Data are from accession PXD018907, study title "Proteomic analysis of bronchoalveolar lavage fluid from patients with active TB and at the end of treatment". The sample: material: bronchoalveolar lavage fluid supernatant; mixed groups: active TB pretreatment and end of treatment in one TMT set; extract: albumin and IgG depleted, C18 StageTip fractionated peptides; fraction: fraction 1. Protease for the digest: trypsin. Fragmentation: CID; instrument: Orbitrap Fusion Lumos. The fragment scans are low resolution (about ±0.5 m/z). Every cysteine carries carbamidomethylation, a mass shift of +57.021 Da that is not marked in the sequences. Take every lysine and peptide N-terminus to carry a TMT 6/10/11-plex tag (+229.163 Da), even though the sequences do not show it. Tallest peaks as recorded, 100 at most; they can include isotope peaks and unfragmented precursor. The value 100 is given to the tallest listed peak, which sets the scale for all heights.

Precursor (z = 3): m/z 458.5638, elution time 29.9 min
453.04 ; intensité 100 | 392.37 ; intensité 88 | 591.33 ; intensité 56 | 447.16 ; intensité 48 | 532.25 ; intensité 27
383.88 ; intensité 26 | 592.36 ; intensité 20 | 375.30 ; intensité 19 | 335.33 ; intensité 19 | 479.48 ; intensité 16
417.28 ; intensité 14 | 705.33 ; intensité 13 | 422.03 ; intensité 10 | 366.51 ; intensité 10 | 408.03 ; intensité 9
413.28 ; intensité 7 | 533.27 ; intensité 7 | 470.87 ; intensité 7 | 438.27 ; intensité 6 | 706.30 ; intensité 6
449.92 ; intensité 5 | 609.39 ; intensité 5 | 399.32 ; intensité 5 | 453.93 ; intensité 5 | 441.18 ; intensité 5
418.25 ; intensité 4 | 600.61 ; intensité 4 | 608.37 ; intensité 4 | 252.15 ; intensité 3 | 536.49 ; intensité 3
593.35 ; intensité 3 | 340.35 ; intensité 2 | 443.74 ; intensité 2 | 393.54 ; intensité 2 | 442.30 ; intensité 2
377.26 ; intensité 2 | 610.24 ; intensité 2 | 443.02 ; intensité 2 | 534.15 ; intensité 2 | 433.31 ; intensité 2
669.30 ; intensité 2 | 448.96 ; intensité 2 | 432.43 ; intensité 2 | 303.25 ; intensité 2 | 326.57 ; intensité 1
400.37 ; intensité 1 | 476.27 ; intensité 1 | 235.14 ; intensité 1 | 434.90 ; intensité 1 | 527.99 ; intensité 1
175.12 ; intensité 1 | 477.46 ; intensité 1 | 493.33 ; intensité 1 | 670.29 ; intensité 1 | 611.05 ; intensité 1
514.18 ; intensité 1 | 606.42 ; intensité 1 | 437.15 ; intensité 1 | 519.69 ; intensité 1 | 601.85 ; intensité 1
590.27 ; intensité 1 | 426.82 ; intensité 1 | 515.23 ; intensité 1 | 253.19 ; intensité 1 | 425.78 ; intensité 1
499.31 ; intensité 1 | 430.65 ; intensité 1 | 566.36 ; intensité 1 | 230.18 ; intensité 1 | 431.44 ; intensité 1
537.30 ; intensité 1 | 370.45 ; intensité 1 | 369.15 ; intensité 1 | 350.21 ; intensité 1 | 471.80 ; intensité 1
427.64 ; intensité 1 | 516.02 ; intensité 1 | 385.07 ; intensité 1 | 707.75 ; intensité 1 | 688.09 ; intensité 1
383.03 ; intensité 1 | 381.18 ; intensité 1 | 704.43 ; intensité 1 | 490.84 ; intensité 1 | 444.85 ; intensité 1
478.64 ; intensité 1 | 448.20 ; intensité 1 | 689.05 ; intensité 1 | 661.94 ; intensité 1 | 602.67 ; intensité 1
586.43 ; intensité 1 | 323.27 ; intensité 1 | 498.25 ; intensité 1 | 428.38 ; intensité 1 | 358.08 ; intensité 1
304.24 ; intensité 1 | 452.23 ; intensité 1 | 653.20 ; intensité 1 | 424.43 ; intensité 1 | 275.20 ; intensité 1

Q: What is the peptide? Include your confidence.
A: FVDNHDNQR
Confidence in the match: very strong
Other candidates: none

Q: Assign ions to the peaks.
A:
* 392.37 = y6++
* 591.33 = b3+
* 532.25 = y4+
* 592.36 = b3+ isotope
* 335.33 = y5++
* 479.48 = b6++
* 417.28 = y3+
* 705.33 = b4+
* 422.03 = b5++
* 533.27 = y4+ isotope
* 706.30 = b4+ isotope
* 449.92 = y7++
* 418.25 = y3+ isotope
* 536.49 = b7++